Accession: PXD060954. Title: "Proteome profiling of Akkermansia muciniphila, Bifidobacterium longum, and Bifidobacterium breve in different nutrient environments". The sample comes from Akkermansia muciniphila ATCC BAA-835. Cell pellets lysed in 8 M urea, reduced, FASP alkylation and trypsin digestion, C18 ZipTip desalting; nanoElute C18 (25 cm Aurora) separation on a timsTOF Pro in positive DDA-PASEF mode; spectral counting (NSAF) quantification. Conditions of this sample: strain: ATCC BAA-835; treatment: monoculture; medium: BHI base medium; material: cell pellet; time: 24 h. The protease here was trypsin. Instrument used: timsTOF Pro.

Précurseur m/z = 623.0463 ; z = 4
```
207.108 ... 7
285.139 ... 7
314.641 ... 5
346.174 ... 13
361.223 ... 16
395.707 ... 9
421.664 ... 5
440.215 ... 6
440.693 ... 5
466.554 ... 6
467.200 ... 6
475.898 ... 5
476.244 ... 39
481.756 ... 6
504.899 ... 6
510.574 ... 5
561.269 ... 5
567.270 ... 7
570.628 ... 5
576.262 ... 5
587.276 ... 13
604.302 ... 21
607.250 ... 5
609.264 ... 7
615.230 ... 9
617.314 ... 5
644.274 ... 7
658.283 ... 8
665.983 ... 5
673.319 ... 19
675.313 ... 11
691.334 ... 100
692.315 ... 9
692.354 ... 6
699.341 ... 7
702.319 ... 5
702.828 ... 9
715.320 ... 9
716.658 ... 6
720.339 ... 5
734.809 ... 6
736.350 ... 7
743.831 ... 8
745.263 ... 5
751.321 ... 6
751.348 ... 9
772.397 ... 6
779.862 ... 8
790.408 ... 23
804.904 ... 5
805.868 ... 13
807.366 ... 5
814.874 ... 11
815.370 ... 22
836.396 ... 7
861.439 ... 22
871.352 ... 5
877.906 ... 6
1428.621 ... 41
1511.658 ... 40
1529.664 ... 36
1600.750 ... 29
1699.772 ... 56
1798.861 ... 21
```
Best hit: AYQTDGGTTITPALTVAVSQDVSR plus a calcium ion in place of two protons (+37.947 Da), site not determined (tentative)
Fragment matches: 346.174: y6^2, 361.223: y3, 395.707: y7^2, 476.244: y4, 587.276: y5-NH3, 604.302: y5, 673.319: y6-H2O, 691.334: y6, 772.397: y7-H2O, 790.408: y7, 861.439: y8, 1428.621: b14, 1511.658: b15-H2O, 1529.664: b15, 1699.772: b17, 1798.861: b18